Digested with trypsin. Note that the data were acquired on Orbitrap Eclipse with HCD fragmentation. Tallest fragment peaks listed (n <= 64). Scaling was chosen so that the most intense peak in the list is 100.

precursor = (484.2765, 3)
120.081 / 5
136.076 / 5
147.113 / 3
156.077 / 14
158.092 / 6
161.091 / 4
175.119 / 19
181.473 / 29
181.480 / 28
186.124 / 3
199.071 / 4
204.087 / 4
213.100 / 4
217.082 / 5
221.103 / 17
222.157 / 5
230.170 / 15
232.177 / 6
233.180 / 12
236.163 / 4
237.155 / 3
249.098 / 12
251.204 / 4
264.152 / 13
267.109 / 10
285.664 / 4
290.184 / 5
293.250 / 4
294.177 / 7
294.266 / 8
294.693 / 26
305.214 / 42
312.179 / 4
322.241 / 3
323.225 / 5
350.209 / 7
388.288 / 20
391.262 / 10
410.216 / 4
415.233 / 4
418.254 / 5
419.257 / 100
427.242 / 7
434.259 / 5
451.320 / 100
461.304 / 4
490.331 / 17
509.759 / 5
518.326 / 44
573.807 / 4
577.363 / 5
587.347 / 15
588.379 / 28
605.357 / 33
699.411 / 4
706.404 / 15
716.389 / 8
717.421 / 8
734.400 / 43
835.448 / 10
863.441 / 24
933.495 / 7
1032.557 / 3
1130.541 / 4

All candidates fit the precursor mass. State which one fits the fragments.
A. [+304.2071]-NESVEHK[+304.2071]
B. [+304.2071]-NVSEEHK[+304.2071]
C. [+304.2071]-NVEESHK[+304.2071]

B, peptide [+304.2071]-NVSEEHK[+304.2071]. Ion matches (b and y): 8 for A, 11 for B and 8 for C.

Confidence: 0.99
Ions assigned:
199.071	SE-H2O internal
217.082	SE internal
249.098	EH-H2O internal
267.109	EH internal
294.693	y2²⁺
305.214	whole tag
350.209	y3-H2O²⁺
391.262	a1
419.257	b1
451.320	y1
490.331	a2
518.326	b2
577.363	a3
587.347	b3-H2O
588.379	y2
605.357	b3
699.411	y3-H2O
706.404	a4
716.389	b4-H2O
717.421	y3
734.400	b4
835.448	a5
863.441	b5
933.495	y5
1032.557	y6